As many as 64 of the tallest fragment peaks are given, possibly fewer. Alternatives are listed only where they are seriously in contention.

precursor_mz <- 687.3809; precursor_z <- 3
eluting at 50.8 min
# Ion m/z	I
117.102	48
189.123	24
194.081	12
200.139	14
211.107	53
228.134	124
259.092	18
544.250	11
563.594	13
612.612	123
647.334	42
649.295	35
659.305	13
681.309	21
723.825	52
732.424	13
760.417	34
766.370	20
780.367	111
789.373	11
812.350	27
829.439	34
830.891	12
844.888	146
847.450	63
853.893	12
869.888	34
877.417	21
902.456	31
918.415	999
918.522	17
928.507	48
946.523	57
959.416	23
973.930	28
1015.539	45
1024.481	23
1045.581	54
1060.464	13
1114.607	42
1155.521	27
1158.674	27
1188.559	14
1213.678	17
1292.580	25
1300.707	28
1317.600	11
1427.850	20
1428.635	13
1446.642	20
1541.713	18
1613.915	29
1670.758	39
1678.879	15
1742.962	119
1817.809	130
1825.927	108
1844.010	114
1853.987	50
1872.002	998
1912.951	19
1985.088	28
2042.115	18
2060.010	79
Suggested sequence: GGAPRAHLSVVLLRGEEELG [confident, 99%]
Chemical formula: C89H150N28O28; Theoretical neutral mass: 2059.1174 Da; Error: +1.7 ppm; Intensity explained: 44%; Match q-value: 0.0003; Measured neutral mass: 2059.121 Da; Order not shown by the fragments: G1-H7, G15-E16
What each peak is: 189.123 y2, 259.092 internal EE, 647.334 b7, 732.424 a8, 760.417 b8, 789.373 y7, 829.439 b9-H2O, 847.450 b9, 902.456 y8, 918.522 a10, 928.507 b10-H2O, 946.523 b10, 1015.539 y9, 1045.581 b11, 1114.607 y10, 1158.674 b12, 1213.678 y11, 1300.707 y12, 1427.850 b14, 1613.915 b16, 1742.962 b17, 1844.010 a18, 1853.987 b18-H2O, 1872.002 b18, 1985.088 b19
Probably co-isolated: VQPGQNFHMFTKEELEE, 3+, precursor 688.32. Ions: 228.134 b2, 877.417 y7, 1024.481 y8, 1155.521 y9, 1292.580 y10

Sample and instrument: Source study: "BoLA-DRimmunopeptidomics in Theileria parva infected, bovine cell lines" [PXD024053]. Sample source (organism): Bos taurus. The peptides were analyzed without enzymatic digestion.